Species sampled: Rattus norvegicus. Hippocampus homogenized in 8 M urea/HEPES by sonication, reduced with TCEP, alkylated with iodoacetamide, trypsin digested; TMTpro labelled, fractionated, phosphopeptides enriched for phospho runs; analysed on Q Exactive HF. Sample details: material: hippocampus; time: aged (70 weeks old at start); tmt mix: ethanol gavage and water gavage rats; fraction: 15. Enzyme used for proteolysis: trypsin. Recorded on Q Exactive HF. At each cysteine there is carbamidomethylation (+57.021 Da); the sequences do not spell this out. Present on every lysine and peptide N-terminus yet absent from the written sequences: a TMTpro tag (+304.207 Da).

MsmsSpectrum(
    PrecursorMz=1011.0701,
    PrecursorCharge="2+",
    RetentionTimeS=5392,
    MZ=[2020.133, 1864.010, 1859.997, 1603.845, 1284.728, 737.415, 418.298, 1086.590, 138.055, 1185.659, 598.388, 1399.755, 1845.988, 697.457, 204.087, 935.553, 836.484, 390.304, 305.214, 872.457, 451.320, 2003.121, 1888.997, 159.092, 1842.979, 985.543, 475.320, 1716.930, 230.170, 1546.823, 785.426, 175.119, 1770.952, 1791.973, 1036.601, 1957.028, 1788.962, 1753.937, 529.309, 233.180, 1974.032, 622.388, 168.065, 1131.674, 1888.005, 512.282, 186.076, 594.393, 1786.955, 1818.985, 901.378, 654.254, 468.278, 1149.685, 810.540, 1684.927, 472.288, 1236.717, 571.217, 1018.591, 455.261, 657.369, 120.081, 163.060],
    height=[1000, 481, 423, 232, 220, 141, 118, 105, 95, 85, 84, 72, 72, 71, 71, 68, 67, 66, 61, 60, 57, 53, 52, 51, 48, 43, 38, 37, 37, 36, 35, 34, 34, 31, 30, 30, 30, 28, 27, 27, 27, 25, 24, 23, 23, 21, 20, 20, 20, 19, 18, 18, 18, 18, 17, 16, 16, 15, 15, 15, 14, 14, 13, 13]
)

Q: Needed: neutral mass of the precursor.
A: Neutral mass = 2 × (m/z − 1.00728) = 2020.126 Da.

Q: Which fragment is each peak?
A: 175.119 y1 +R, 472.288 y4 +PLS, 529.309 y5 +G, 657.369 y6 +Q, 785.426 y8 +GA, 872.457 y9 +S, 985.543 y10 +L, 1086.590 y11 +T, 1185.659 y12 +V, 1284.728 y13 +V, 1399.755 y14 +D, 1546.823 y15 +F, 1603.845 y16 +G, 418.298 b1 +I, 475.320 b2 +G, 622.388 b3 +F, 737.415 b4 +D, 836.484 b5 +V, 935.553 b6 +V, 1036.601 b7 +T, 1149.685 b8 +L, 1236.717 b9 +S, 455.261 y4-NH3, 512.282 y5-NH3, 1018.591 b7-H2O, 1131.674 b8-H2O, 390.304 a1, 594.393 a3, 120.081 imm. F, 305.214 cleaved tag

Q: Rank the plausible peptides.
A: IGFDVVTLSGAQGPLSR [very strong]

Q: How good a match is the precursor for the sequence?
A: m/z calculated: 1011.0712. Resulting error: -1.1 ppm.